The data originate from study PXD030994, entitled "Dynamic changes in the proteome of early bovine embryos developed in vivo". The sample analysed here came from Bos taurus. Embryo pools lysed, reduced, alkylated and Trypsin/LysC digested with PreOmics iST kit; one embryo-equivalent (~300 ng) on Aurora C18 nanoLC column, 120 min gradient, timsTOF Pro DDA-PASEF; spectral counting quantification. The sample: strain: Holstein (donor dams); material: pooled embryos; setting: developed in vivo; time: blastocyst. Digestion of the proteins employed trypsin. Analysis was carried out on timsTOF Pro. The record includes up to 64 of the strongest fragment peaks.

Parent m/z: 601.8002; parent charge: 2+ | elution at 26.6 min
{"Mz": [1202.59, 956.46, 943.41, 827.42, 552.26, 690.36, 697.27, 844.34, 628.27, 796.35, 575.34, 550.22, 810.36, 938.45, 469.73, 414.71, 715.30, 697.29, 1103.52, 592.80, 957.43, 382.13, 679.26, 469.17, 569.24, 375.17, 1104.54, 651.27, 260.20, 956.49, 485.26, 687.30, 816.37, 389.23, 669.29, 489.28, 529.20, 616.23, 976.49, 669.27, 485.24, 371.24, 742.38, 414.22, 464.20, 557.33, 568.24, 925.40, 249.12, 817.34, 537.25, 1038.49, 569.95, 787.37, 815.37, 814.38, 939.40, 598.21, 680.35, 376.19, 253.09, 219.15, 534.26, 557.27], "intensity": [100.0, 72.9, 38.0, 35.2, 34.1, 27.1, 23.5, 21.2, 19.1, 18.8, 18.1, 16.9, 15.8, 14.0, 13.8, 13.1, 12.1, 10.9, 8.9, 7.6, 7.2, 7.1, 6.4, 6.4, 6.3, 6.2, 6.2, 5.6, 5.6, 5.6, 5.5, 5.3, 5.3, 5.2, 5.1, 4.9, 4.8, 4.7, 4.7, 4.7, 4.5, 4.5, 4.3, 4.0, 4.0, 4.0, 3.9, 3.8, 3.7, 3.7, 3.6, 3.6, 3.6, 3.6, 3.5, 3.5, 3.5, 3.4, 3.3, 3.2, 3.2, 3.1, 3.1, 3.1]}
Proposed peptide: VFEHDSVELK
Assignment confidence: 0.99
Other possibilities: none found
Modifications: none
Calculated mass: 1201.5979 Da
Intensity explained: 67%
Bonds covered: 8 of 9
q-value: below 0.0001
Protein: S-formylglutathione hydrolase (ESD, Q08E20)
Protein positions: 18-27
Protein's organism: Bos taurus
Neutral mass: 1201.586 Da
Residues the ladder does not order: L9-K10
Peak labels: 219.15 a2 | 253.09 int HD | 260.20 y2 | 371.24 y3-H2O | 376.19 b3 | 414.22 y7^2 | 469.17 int EHDS | 469.73 y8-H2O^2 | 529.20 int FEHD | 552.26 y9^2 | 557.33 y5-H2O | 575.34 y5 | 592.80 precursor-H2O^2 | 628.27 b5 | 690.36 y6 | 697.29 b6-H2O | 715.30 b6 | 796.35 b7-H2O | 814.38 b7 | 827.42 y7 | 925.40 b8-H2O | 938.45 y8-H2O | 943.41 b8 | 956.46 y8 | 1038.49 b9-H2O | 1103.52 y9 | 1202.59 precursor